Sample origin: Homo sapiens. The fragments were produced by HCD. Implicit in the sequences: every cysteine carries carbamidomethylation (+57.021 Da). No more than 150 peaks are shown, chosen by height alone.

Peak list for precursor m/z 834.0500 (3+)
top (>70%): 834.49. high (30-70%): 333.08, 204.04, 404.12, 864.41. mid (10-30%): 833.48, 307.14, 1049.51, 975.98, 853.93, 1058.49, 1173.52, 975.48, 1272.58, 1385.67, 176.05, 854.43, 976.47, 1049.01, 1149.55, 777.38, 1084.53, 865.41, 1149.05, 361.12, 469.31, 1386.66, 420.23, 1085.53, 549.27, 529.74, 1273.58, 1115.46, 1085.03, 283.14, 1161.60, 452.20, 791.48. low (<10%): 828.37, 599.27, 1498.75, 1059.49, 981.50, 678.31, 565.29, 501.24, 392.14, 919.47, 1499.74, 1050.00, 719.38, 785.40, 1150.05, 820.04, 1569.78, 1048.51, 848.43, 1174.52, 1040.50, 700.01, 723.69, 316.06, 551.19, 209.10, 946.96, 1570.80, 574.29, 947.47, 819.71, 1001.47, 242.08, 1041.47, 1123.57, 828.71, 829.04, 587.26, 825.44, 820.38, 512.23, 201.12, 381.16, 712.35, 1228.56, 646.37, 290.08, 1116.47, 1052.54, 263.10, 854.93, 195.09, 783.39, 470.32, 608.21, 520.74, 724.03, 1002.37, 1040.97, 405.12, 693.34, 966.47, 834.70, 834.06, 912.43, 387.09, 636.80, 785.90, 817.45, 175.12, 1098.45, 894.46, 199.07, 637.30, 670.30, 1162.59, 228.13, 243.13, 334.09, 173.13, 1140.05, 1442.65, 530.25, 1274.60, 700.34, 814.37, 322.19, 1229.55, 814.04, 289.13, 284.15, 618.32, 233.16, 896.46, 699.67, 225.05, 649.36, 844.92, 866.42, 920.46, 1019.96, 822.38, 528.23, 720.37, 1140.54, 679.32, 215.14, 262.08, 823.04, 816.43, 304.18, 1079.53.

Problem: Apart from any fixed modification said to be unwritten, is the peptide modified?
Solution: Yep: carbamylation on the N-terminus.

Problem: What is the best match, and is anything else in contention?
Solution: (+43.01)-CEAFGWHAIIVDGHSVEELCK
Confidence: near certain

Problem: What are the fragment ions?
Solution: 176.05 = a1; 195.09 = internal-GH; 204.04 = b1; 209.10 = internal-HA; 215.14 = internal-EL-CO; 243.13 = internal-EL; 289.13 = y2-H2O; 307.14 = y2; 322.19 = internal-HAI; 333.08 = b2; 334.09 = b2 M+1; 381.16 = internal-GWH; 404.12 = b3; 405.12 = b3 M+1; 420.23 = y3; 452.20 = internal-GWHA; 501.24 = y8^2; 520.74 = y9-H2O^2; 528.23 = internal-FGWH; 529.74 = y9^2; 549.27 = y4; 551.19 = b4; 587.26 = y10^2; 608.21 = b5; 636.80 = y11^2; 637.30 = y11^2 M+1; 678.31 = y5; 679.32 = y5 M+1; 693.34 = y12^2; 699.67 = y18^3; 700.01 = y18^3 M+1; 777.38 = y6; 785.40 = y14^2; 785.90 = y14^2 M+1; 828.37 = prec-NH3^3; 828.71 = prec-NH3^3 M+1; 829.04 = prec-NH3^3 M+2; 844.92 = y15-H2O^2; 853.93 = y15^2; 854.43 = y15^2 M+1; 854.93 = y15^2 M+2; 864.41 = y7; 865.41 = y7 M+1; 866.42 = y7 M+2; 946.96 = y16^2; 947.47 = y16^2 M+1; 966.47 = y17-H2O^2; 975.48 = y17^2; 975.98 = y17^2 M+1; 976.47 = y17^2 M+2; 1001.47 = y8; 1040.97 = b18^2; 1041.47 = b18^2 M+1; 1049.01 = y18^2; 1049.51 = y18^2 M+1; 1058.49 = y9; 1059.49 = y9 M+1; 1084.53 = y19^2; 1085.03 = y19^2 M+1; 1085.53 = y19^2 M+2; 1115.46 = b9; 1116.47 = b9 M+1; 1140.05 = y20-H2O^2; 1140.54 = y20-H2O^2 M+1; 1149.05 = y20^2; 1149.55 = y20^2 M+1; 1150.05 = y20^2 M+2; 1173.52 = y10; 1174.52 = y10 M+1; 1228.56 = b10; 1272.58 = y11; 1273.58 = y11 M+1; 1385.67 = y12; 1442.65 = b12; 1498.75 = y13; 1569.78 = y14